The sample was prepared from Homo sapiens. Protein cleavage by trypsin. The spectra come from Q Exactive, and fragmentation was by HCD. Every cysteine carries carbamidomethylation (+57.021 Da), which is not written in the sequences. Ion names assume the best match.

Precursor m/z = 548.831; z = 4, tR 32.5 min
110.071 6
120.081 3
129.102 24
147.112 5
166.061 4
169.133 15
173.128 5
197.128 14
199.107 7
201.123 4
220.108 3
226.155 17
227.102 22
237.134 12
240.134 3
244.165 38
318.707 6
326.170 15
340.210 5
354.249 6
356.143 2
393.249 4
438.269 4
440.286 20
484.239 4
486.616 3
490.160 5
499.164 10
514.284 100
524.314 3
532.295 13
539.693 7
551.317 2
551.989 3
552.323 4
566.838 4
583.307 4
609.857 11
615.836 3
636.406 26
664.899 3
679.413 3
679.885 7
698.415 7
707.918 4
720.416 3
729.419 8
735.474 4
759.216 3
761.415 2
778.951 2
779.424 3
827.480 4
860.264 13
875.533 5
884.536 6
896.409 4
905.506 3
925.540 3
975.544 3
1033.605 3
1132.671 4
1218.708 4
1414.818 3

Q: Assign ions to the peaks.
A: y1-H2O = 129.102, y1 = 147.112, a2 = 169.133, b2 = 197.128, y2-H2O = 226.155, y2 = 244.165, y6^2 = 318.707, b3 = 326.170, int(PKK) = 354.249, int(PEE) = 356.143, int(VPVP) = 393.249, b8^2 = 438.269, y4 = 440.286, int(PEEK) = 484.239, b13^3 = 486.616, int(PEVPK) = 551.317, b15^3 = 551.989, y10-H2O^2 = 552.323, int(PEEKV) = 583.307, y11^2 = 609.857, y6 = 636.406, int(PEVPKK) = 679.413, y19^3 = 698.415, y13^2 = 707.918, b13-H2O^2 = 720.416, b13^2 = 729.419, y7 = 735.474, b14^2 = 778.951, b15^2 = 827.480, b8 = 875.533, y16^2 = 884.536, b17^2 = 925.540, y11 = 1218.708, y13 = 1414.818

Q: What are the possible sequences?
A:
#1 VPEVPKKPVPEEKVPVPVPK	high